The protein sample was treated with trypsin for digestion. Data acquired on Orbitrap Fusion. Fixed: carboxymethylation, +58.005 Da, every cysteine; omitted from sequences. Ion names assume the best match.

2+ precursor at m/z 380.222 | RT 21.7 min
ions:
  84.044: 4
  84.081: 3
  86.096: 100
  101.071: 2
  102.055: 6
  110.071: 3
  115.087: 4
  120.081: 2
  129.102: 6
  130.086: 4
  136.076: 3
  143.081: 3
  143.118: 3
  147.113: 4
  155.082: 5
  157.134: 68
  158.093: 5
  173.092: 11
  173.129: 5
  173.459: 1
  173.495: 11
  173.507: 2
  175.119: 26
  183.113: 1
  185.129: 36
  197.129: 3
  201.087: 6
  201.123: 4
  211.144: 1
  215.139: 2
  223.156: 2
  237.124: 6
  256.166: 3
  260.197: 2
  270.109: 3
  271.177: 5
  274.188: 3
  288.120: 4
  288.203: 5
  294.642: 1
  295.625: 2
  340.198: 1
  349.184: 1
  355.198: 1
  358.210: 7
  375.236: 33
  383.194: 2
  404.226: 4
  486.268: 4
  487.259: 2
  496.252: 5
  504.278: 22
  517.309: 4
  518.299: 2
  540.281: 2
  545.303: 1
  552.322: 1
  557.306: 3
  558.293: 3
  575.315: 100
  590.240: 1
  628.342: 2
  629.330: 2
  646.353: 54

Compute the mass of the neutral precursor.
M = (m/z − 1.00728) × 2 = 758.429 Da.

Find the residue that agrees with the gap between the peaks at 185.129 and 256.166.
The distance between the peaks is 71.037, which fits the residue mass of alanine (A), 71.037.

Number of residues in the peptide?
It contains 7 residues.

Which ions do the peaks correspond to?
84.044 -> immonium E-H2O, 86.096 -> immonium L/I, 102.055 -> immonium E, 115.087 -> internal AA-CO, 143.081 -> internal AA, 157.134 -> a2, 158.093 -> y1-NH3, 173.092 -> internal AE-CO, 173.129 -> internal SL-CO, 175.119 -> y1, 183.113 -> internal SL-H2O, 185.129 -> b2, 201.087 -> internal AE, 201.123 -> internal SL, 256.166 -> b3, 270.109 -> internal AES-H2O, 271.177 -> y2-NH3, 288.120 -> internal AES, 288.203 -> y2, 358.210 -> y3-NH3, 375.236 -> y3, 486.268 -> y4-H2O, 504.278 -> y4, 557.306 -> y5-H2O, 558.293 -> y5-NH3, 575.315 -> y5, 628.342 -> y6-H2O, 629.330 -> y6-NH3, 646.353 -> y6

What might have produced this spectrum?
- LAAESLR (99%)

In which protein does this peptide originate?
Myosin heavy chain 8 (MYH8, A0A8W4FM10), residues 1632 to 1638.

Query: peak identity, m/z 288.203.
m/z 288.203 is identified as y2, representing the last 2 residues (LR), charge 1+.